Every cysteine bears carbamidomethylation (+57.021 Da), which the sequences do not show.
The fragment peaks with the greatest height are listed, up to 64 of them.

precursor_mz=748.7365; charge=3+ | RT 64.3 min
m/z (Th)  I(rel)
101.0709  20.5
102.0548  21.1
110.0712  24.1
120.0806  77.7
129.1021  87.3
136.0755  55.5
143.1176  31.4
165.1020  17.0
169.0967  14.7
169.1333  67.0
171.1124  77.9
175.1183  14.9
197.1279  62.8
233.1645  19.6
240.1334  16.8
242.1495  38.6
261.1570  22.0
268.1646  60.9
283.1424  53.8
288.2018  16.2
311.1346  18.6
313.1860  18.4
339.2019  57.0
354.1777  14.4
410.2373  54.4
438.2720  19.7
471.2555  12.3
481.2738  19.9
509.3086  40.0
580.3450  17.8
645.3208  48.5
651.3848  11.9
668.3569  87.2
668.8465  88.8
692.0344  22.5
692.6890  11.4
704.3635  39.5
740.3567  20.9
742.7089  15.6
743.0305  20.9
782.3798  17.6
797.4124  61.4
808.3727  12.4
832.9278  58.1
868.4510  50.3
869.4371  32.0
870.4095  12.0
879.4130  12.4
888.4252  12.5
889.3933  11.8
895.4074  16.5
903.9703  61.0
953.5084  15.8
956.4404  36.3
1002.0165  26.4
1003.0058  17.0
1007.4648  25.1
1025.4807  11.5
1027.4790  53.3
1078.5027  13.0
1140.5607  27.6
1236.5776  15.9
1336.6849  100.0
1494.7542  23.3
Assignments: 1336.68 is y_14 | 668.85 is y_14^2+ | 129.10 is y_1-18 | 668.36 is y_22^3+ | 171.11 is b_2 | 169.13 is int. PV-28 | 197.13 is int. PV | 797.41 is y_17^2+ | 903.97 is y_20^2+ | 268.16 is int. APV | 832.93 is y_18^2+ | 339.20 is b_4 | 410.24 is int. PVAAA | 1027.48 is y_11 | 868.45 is y_19^2+ | 645.32 is y_7 | 509.31 is b_6 | 704.36 is y_15^2+ | 242.15 is b_3 | 956.44 is y_10 | 143.12 is a_2 | 1140.56 is y_12 | 110.07 is immonium H | 1494.75 is y_16 | 692.03 is y_23^3+ | 261.16 is y_3 | 102.05 is immonium E | 438.27 is b_5 | 313.19 is int. VAAA | 580.35 is b_7 | 782.38 is y_8 | 240.13 is int. AAP | 953.51 is y_21^2+ | 169.10 is int. AP | 651.38 is b_8
Best match: VAAPVAAAVSAPVIASSHPASEGGK
Reliability: 99%
Chemical formula: C98H162N28O32; Calculated monoisotopic mass: 2243.1910 Da; Error: -1.5 ppm; Matched intensity: 71%; Order taken from the database: V1-A2, P12-V13, P19-E22, G23-K25

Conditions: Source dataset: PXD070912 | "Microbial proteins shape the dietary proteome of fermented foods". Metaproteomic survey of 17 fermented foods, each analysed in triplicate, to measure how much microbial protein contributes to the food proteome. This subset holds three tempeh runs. Bead-beating lysis in 5% SDS, S-Trap digestion with trypsin, 1 µg peptides on 75 cm PepMap C18 nanoLC, 140 min gradient, Orbitrap Exploris 480 DDA top-15. The sample: material: tempeh; extract: SDS lysate, S-Trap tryptic peptides. Digested with trypsin. Instrument: Orbitrap Exploris 480 (fragmentation by HCD).